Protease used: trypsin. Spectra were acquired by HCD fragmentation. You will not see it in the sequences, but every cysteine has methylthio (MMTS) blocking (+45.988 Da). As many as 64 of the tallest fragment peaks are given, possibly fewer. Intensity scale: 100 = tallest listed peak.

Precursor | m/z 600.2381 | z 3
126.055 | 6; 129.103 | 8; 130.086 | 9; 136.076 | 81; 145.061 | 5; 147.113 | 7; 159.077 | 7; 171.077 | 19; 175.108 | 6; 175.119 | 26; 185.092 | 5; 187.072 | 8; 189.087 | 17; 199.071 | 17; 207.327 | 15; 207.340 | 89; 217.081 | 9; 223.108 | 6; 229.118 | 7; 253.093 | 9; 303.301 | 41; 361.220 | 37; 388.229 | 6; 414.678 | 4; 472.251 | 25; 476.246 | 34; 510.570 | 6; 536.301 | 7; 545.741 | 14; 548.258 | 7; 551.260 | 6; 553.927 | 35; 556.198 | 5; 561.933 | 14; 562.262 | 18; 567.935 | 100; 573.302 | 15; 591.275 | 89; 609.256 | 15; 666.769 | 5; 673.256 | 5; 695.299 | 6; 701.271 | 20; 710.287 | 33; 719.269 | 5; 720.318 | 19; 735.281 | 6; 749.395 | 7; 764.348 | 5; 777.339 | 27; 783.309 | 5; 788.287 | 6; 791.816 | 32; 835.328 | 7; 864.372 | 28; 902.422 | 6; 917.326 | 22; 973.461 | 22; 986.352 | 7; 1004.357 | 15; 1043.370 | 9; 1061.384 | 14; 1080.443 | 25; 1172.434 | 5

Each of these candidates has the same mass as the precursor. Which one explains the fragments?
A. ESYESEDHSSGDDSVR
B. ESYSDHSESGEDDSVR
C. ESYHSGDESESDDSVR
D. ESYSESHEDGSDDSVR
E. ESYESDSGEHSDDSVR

Best fit: B
The b and y ions that match come to 8 for A, 15 for B, 8 for C, 9 for D and 8 for E.

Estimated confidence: very strong
Assigned peaks: [(175.119, "y(1)"), (361.220, "y(3)"), (476.246, "y(4)"), (591.275, "y(5)"), (720.318, "y(6)"), (777.339, "y(7)"), (864.372, "y(8)"), (1080.443, "y(10)"), (609.256, "y(11)++"), (666.769, "y(12)++"), (710.287, "y(13)++"), (791.816, "y(14)++"), (835.328, "y(15)++"), (217.081, "b(2)"), (719.269, "b(6)"), (783.309, "y(14)-NH3++"), (199.071, "b(2)-H2O"), (788.287, "b(7)-H2O"), (917.326, "b(8)-H2O"), (1004.357, "b(9)-H2O"), (1061.384, "b(10)-H2O"), (189.087, "a(2)"), (145.061, "SG internal"), (159.077, "GE-CO internal"), (187.072, "GE internal"), (253.093, "DH internal"), (136.076, "immonium Y")]